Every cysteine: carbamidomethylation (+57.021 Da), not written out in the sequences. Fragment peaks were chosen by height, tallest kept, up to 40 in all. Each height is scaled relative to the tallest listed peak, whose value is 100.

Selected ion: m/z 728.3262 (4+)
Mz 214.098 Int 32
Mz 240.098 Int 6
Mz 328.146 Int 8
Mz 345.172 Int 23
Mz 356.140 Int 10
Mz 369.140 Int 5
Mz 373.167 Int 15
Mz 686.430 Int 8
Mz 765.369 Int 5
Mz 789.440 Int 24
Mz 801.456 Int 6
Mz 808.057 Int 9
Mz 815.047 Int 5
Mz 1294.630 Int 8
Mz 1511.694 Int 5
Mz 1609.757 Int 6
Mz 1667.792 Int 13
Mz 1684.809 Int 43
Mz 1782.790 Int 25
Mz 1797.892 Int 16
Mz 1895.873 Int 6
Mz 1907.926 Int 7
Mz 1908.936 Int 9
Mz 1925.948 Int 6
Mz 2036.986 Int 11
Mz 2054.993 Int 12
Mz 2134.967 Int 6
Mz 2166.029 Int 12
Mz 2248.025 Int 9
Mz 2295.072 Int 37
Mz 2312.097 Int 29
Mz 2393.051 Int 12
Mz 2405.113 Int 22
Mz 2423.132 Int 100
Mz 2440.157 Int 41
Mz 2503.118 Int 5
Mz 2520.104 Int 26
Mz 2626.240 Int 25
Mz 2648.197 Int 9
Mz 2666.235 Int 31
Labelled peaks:
m/z 789.440: y6
m/z 1782.790: y14
m/z 1895.873: y15
m/z 373.167: b2
m/z 1684.809: y14-H3PO4
m/z 1797.892: y15-H3PO4
m/z 1925.948: y16-H3PO4
m/z 2054.993: y17-H3PO4
m/z 2134.967: y17-H2O
m/z 2312.097: y19-H3PO4
m/z 2393.051: y19-NH3
m/z 2440.157: y20-H3PO4
m/z 2520.104: y20-H2O
m/z 2626.240: y21-H3PO4
m/z 345.172: a2
Putative peptide: WWQQEEQLGPEES[Phospho]REEVRFPDR [leaning, 70%]
Observed mass: 2909.276 Da

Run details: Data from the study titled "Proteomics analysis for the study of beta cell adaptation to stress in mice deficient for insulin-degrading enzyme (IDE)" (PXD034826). The material is from Mus musculus. The sample: strain: NOD; material: pancreatic islets. The proteins were cleaved with trypsin. Mass spectrometer used: timsTOF. Processing: isotope clusters collapsed and converted to charge 1; other peaks left as measured.